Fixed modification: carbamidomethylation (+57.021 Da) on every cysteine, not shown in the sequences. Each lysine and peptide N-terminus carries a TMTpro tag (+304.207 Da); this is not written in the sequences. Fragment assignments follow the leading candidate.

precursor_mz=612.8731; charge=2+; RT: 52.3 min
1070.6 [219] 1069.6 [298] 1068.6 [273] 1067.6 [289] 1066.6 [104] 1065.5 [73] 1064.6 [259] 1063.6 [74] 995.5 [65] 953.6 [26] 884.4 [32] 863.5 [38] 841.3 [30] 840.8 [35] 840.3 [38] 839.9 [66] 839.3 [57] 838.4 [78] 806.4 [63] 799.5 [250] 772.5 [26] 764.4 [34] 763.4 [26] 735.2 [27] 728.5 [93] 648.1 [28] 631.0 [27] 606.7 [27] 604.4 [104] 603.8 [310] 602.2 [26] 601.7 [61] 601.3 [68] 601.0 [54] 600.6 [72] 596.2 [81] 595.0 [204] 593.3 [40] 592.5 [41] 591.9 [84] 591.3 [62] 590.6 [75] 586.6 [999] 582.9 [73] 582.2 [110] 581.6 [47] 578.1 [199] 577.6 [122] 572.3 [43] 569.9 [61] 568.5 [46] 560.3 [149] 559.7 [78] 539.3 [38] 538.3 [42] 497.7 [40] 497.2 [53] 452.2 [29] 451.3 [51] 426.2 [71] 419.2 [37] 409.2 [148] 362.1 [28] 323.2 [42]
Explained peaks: 362.1 b1; 409.2 y4-NH3; 419.2 b2; 426.2 y4; 497.2 y5; 603.8 parent-H2O 2+; 728.5 b5; 799.5 b6; 806.4 y8; 863.5 y9; 953.6 b8
Hits:
1. GGPVLAPGPR | 0.90
Modified residues: only the fixed ones
Formula: C49[13C]7H94N14[15N]2O14
Error: +0.4 ppm
Cleavages seen: 5 of 9
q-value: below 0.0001
Protein match: Putative reductase (KY5_2208, A0A291Q6T4)
Residues: 173-182
Protein's organism: Streptomyces formicae
Observed mass: 1223.732 Da
Order not shown by the fragments: P3-L5, P7-G8, P9-R10

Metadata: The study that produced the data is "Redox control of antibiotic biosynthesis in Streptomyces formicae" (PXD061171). The sample comes from Streptomyces formicae. Recorded for this sample: material: whole-cell biomass; medium: SFM agar; time: 5 days growth. Protease used: trypsin. Instrument: Orbitrap Eclipse, CID. Fragment m/z values are accurate only to about 0.5.